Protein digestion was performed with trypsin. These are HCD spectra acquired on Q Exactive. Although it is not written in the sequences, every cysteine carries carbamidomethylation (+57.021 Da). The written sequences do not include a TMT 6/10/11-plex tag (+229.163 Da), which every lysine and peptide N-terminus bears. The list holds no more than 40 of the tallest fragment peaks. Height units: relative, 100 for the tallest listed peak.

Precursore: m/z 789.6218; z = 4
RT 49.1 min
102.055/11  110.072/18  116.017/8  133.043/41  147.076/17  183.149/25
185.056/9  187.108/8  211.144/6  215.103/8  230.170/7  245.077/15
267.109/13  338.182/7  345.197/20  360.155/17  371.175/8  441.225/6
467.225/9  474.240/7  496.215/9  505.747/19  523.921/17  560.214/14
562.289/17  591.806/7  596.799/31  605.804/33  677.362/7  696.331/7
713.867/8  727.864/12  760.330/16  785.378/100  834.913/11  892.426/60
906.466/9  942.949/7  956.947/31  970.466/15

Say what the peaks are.
147.076: y1 +Q | 560.214: y4 +HEM[+15.9949] | 760.330: y6 +SL | 970.466: y8 +PI | 345.197: b1 +D | 474.240: b2 +E | 441.225: b6(2+) | 505.747: b7(2+) +E | 562.289: b8(2+) +I | 605.804: b9(2+) +S | 727.864: b11(2+) +PF | 785.378: b12(2+) +D | 523.921: b12(3+) | 834.913: b13(2+) +V | 892.426: b14(2+) +D | 956.947: b15(2+) +E | 496.215: y4-64 | 696.331: y6-64 | 906.466: y8-64 | 596.799: b9-18(2+) | 183.149: internal PI-28 | 187.108: internal DV-28 | 211.144: internal PI | 215.103: internal DV | 245.077: internal DE | 267.109: internal HE | 338.182: internal SLH | 360.155: internal PFD | 371.175: internal ICP | 467.225: internal HEIS | 677.362: internal PISLHE | 102.055: Imm-E | 110.072: Imm-H | 133.043: Imm-C(cam) | 230.170: intact tag

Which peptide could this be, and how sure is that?
  DEGGRHEISPFDVDEICPISLHEM[+15.9949]Q (confidence 95%)